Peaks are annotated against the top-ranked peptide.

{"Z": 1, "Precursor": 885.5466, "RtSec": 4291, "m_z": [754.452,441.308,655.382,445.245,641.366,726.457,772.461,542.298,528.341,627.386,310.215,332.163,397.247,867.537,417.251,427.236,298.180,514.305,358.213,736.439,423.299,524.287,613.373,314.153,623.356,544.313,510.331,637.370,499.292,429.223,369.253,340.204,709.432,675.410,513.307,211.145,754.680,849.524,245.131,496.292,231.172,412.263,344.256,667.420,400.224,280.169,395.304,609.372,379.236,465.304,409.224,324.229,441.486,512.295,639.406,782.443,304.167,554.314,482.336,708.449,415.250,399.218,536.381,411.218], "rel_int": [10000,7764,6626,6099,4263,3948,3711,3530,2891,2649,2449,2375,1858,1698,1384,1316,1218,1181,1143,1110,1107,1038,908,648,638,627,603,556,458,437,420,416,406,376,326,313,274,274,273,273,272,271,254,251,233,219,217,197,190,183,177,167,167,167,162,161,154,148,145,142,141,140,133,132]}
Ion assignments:
* 231.172 = y2
* 344.256 = y3
* 441.308 = y4
* 528.341 = y5
* 675.410 = y6
* 772.461 = y7
* 211.145 = b2
* 358.213 = b3
* 445.245 = b4
* 542.298 = b5
* 655.382 = b6
* 754.452 = b7
* 423.299 = y4-H2O
* 510.331 = y5-H2O
* 427.236 = b4-H2O
* 524.287 = b5-H2O
* 637.370 = b6-H2O
* 736.439 = b7-H2O
* 417.251 = a4
* 514.305 = a5
* 627.386 = a6
* 726.457 = a7
* 867.537 = prec-H2O
* 245.131 = internal-PF
* 280.169 = internal-SPL-H2O
* 298.180 = internal-SPL
* 310.215 = internal-PLV
* 314.153 = internal-PFS-H2O
* 332.163 = internal-PFS
* 397.247 = internal-SPLV
* 641.366 = internal-PFSPLV
Best hit: LPFSPLVI (99%)
PTMs: none
Formula: C45H72N8O10
Explained intensity: 89%
Backbone bonds with an ion: 7 of 7
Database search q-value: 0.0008
Protein match: AT-rich interactive domain-containing protein 5A (ARID5A, Q03989)
Position in protein: 524-531
Neutral mass: 884.539 Da

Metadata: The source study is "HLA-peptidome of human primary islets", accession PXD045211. The analysed material came from Homo sapiens. Sample conditions: material: pancreatic islets; clinical group: non-diabetic donor; treatment: none (untreated); extract: HLA class I-bound peptides (W6/32 immunoprecipitation). Was there a digestion step? No, the peptides were measured without protease treatment. The mass spectrometer used for acquisition was timsTOF SCP.